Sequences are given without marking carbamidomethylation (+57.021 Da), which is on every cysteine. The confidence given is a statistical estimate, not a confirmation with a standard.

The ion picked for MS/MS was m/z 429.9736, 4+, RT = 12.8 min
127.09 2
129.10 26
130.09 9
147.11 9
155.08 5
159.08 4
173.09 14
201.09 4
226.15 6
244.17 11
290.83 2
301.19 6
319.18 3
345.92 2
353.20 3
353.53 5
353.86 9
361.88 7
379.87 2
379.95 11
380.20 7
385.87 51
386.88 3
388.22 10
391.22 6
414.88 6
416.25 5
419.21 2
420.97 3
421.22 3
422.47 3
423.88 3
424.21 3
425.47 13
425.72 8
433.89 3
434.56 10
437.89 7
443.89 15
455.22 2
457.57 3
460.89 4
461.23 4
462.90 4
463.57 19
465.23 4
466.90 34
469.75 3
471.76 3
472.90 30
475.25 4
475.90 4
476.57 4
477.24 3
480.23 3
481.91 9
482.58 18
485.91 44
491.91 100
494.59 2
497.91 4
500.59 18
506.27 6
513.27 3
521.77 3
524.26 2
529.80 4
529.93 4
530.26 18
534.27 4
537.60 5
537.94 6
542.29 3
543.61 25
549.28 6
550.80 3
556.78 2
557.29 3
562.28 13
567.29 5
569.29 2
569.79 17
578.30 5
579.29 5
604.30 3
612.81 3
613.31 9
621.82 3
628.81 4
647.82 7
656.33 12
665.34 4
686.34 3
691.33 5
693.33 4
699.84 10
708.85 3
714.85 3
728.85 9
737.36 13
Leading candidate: AENSRRRIGDSSSGPK (0.99)
Elemental formula: C67H117N27O26; Theoretical neutral mass: 1715.8663 Da; Precursor error: -0.6 ppm; Share of listed intensity explained: 54%; Bond coverage: 9 of 15; Source protein: Trithorax group protein osa (LOC113499557, A0A7E5W5B5); Position in protein: 586-601; Species: Trichoplusia ni; Measured neutral mass: 1715.865 Da
Ion assignments:
b14^3+: 491.91
b10^3+: 385.87
b13^3+: 472.90
y1-18: 129.10
b10-17^2+: 569.79
b12^3+: 443.89
a2: 173.09
p-18^4+: 425.47
y6: 562.28
b14^2+: 737.36
b12-18^2+: 656.33
y2: 244.17
y14^4+: 379.95
b13-18^2+: 699.84
y4: 388.22
y1: 147.11
b11-17^2+: 613.31
b14-17^2+: 728.85
y1-17: 130.09
p-17^4+: 425.72
y14^4+ M+1: 380.20
y3: 301.19
y2-18: 226.15
b11^3+: 414.88
y14^3+: 506.27
y15^3+: 549.28
b10^2+: 578.30
internal GP: 155.08
b12^2+: 665.34
b2: 201.09
y5: 475.25
b11-18^2+: 612.81
y9^2+: 424.21
b13^2+: 708.85
b11^2+: 621.82
b7^3+: 290.83
b15^3+: 524.26
internal GP-28: 127.09
b10-18^2+: 569.29

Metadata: In terms of species, the sample is from Trichoplusia ni. The sample: strain: High Five cells; material: purified recombinant human UBR4/KCMF1/CALM1 complex with copurified insect proteins; extract: HisTrap affinity and size-exclusion purification. The protease here was trypsin. Instrument: Orbitrap Exploris 480; fragmentation: HCD.